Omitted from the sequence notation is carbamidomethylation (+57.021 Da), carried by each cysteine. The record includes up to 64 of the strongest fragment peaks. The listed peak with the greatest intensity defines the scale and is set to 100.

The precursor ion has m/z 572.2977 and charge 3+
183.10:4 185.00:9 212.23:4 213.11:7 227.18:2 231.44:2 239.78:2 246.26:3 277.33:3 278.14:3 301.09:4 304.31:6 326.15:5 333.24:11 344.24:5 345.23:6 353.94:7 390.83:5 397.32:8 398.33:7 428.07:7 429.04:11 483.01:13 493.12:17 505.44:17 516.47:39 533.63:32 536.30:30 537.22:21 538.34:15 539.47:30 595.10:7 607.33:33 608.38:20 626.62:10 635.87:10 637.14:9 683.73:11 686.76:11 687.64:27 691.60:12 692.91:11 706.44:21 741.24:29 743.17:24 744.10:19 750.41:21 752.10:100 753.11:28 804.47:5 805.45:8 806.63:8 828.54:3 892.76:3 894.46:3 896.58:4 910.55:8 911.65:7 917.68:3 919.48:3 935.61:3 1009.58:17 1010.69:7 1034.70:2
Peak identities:
213.11 → b2
246.26 → y2
304.31 → y5++
333.24 → y3
493.12 → y4
505.44 → b9++
516.47 → y9++
539.47 → y14+++
607.33 → y5
637.14 → y11++
687.64 → y12++
706.44 → y6
743.17 → y13-H2O++
752.10 → y13++
805.45 → y7
910.55 → b8
1009.58 → b9
1010.69 → b9 iso1
What it could be:
#1 (+42.01)-GIETKLPEVVNCSAR (0.85)
PTMs: acetylation on the N-terminus
Chemical formula: C72H123N21O25S
Monoisotopic mass: 1713.8720 Da
Mass error: -0.4 ppm
Backbone bonds with an ion: 11 of 14
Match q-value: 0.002

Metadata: Sample origin: Arabidopsis thaliana. Proteins were cut into peptides with trypsin. The instrument used was LTQ Orbitrap Velos. Low-resolution MS/MS; allow 0.5 m/z on fragment masses.